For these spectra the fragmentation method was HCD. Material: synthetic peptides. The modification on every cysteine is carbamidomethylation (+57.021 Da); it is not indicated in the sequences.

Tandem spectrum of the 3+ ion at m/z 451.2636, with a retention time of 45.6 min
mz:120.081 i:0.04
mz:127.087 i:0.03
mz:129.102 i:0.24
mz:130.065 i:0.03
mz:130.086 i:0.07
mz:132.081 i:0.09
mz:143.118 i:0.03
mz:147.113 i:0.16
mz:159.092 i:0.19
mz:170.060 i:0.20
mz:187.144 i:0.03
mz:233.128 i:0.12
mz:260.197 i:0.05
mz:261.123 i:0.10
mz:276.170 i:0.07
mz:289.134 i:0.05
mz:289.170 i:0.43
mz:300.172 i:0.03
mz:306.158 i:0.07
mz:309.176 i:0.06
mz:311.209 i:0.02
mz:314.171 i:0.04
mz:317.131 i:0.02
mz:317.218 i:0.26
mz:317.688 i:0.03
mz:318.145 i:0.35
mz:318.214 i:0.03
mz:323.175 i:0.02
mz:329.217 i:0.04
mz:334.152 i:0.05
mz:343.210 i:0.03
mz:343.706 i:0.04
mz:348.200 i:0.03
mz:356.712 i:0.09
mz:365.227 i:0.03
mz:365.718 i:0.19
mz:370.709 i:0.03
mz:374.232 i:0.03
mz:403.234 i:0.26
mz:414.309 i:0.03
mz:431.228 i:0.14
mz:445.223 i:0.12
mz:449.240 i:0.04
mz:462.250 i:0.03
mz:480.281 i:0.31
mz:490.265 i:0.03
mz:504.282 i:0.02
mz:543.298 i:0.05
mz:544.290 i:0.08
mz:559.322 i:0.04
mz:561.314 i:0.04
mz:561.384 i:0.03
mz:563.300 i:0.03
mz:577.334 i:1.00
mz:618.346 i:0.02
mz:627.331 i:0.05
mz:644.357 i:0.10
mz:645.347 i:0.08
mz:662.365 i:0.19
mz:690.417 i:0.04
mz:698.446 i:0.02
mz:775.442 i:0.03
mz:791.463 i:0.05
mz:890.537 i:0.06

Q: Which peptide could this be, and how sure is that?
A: WFKVTIPYGIK
ID confidence: 99%

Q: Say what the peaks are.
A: {"577.334": "y5+", "289.170": "y5++", "318.145": "internal PYG", "480.281": "y4+", "317.218": "y3+", "129.102": "y1-H2O+", "159.092": "Imm-W", "662.365": "b5+", "147.113": "y1+", "431.228": "internal IPYG", "233.128": "internal PY-CO", "445.223": "b3-NH3+", "644.357": "b5-H2O+", "261.123": "internal PY", "544.290": "b4-NH3+", "306.158": "a2+", "276.170": "internal FK", "130.086": "y1-NH3+", "890.537": "y8+", "334.152": "b2+", "791.463": "y7+", "260.197": "y2+", "120.081": "Imm-F", "561.314": "b4+", "690.417": "y6+", "329.217": "internal KVT", "775.442": "b6+", "462.250": "b3+", "311.209": "internal KVT-H2O", "323.175": "b5-NH3++"}

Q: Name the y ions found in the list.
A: y1, y2, y3, y4, y5, y6, y7 and y8.

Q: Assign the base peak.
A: That's y5+ at m/z 577.334, in other words the last 5 residues (PYGIK), charge 1+.

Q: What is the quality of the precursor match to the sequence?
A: Error -0.8 ppm vs. calculated m/z 451.2639.